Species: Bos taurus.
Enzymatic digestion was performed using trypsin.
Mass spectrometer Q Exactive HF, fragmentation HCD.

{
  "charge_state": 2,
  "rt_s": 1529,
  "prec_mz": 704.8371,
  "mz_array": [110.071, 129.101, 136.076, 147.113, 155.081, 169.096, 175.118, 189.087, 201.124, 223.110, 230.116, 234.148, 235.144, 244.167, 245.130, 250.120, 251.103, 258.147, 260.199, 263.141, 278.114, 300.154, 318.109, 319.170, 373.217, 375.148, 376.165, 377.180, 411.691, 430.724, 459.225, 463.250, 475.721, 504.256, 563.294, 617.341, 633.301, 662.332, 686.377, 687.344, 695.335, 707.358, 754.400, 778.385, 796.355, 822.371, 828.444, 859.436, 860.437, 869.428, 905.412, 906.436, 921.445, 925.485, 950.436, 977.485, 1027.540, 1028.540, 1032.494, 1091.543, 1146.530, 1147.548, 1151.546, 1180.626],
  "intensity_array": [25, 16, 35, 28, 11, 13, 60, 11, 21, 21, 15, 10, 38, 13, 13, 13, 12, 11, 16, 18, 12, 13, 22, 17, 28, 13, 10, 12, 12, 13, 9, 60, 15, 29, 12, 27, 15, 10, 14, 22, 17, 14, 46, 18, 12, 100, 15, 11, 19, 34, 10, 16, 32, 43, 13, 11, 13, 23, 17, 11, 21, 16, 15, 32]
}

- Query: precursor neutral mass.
  In daltons, 1407.660, from (m/z − 1.00728) × 2.

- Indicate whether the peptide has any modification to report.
  No modification to report.

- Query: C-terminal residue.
  Arginine, i.e. R.

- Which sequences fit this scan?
  STEGIVPQYDGSR (high, 99%)

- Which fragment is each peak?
  136.076  imm(Y)
175.118  y1
189.087  b2
300.154  int(EGI)
319.170  y3
375.148  b4
411.691  y7++
822.371  y7
921.445  y8
1091.543  y10
1147.548  b11

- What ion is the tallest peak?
  The ion y7 accounts for m/z 822.371: the last 7 residues (PQYDGSR), charge 1+.